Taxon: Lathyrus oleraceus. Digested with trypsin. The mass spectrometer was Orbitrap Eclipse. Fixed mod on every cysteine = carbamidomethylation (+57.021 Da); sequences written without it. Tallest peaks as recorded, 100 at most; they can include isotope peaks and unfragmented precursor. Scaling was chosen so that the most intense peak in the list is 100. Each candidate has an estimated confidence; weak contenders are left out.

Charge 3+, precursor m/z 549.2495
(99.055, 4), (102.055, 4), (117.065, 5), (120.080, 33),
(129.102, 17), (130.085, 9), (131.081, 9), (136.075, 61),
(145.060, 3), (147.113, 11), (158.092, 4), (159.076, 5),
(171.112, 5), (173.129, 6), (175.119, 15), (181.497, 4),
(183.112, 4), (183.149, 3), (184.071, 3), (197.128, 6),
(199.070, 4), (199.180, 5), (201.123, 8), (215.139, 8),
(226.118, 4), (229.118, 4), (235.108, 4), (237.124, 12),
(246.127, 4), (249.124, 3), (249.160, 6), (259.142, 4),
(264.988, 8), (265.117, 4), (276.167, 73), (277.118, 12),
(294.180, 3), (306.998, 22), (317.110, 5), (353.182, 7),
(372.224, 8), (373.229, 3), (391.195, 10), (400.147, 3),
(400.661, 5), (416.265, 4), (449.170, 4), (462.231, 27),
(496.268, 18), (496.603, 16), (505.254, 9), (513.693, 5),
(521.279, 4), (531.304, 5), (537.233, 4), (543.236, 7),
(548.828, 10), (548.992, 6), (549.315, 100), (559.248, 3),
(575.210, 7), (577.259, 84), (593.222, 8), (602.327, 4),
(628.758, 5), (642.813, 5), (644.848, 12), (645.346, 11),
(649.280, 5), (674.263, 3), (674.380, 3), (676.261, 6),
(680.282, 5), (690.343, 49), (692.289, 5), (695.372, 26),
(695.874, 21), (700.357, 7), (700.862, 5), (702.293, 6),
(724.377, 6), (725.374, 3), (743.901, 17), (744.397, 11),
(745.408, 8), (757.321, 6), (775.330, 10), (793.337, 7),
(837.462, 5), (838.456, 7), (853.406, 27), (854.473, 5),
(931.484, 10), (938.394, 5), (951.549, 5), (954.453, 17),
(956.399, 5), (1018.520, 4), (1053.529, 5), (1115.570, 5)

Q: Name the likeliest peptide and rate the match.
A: GSGDFEVTYLDADTR
Match confidence: confident

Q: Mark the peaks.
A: 175.119 y1, 276.167 y2, 391.195 y3, 462.231 y4, 577.259 y5, 690.343 y6, 853.406 y7, 954.453 y8, 1053.529 y9, 145.060 b2, 317.110 b4, 593.222 b6, 692.289 b7, 793.337 b8, 956.399 b9, 158.092 y1-NH3, 259.142 y2-NH3, 559.248 y5-H2O, 184.071 b3-H2O, 575.210 b6-H2O, 775.330 b8-H2O, 938.394 b9-H2O, 117.065 a2, 173.129 internal VT-CO, 183.112 internal VT-H2O, 201.123 internal VT, 229.118 internal EV, 237.124 internal TY-CO, 249.124 internal FE-CO, 265.117 internal TY, 277.118 internal FE, 449.170 internal GDFE, 102.055 imm E, 120.080 imm F, 136.075 imm Y

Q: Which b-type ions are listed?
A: b2, b4, b6, b7, b8 and b9.

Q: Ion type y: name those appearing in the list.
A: y1, y2, y3, y4, y5, y6, y7, y8 and y9.